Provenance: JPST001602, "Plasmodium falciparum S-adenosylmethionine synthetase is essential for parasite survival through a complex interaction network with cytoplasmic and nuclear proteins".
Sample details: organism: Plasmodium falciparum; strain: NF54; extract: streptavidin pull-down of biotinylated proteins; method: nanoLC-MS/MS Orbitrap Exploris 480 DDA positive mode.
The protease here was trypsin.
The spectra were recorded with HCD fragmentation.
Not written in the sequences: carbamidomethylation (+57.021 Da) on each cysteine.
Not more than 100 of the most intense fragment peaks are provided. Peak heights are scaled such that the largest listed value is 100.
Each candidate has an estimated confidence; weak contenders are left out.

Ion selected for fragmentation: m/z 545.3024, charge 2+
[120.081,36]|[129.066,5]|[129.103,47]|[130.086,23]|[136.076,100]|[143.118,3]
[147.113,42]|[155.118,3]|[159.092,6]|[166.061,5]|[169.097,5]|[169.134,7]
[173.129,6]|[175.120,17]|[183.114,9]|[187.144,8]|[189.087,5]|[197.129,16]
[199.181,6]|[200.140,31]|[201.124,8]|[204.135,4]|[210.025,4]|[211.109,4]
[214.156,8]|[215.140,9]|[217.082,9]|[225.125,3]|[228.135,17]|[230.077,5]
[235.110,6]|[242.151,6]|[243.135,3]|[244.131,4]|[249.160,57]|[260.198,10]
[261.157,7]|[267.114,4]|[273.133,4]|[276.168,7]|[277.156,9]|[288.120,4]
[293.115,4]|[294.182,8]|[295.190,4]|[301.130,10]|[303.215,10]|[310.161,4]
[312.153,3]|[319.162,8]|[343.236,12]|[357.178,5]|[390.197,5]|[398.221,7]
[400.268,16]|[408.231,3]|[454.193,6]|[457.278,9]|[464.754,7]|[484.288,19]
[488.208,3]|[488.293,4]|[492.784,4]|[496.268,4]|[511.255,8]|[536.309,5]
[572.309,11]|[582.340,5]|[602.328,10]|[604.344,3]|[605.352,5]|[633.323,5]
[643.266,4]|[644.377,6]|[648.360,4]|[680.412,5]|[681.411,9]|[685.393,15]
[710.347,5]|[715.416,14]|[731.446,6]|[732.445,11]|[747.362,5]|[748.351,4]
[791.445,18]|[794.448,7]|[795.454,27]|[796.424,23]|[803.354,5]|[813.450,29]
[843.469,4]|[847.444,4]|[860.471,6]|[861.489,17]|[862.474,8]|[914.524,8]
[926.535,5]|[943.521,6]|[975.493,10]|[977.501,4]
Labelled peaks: 129.103 -> y1-H2O, 130.086 -> y1-NH3, 136.076 -> imm. Y, 147.113 -> y1, 249.160 -> a2, 277.156 -> b2, 343.236 -> y3, 357.178 -> internal-QID, 398.221 -> y7-H2O^2, 457.278 -> y4, 572.309 -> y5, 633.323 -> b5, 685.393 -> y6, 747.362 -> b6, 796.424 -> y7-NH3, 813.450 -> y7, 926.535 -> y8
Best match: YIQIDNPVK
Confidence: secure, 99%
Elemental formula: C50H80N12O15 | Calculated mass: 1088.5866 Da | Error: +3.3 ppm | Intensity explained: 38% | Measured neutral mass: 1088.590 Da
Looks chimeric with: QISEAYEVLSDPKR (3+, m/z 545.62): 175.120 -> y1, 242.151 -> b2, 303.215 -> y2, 400.268 -> y3, 602.328 -> y5, 715.416 -> y6, 943.521 -> y8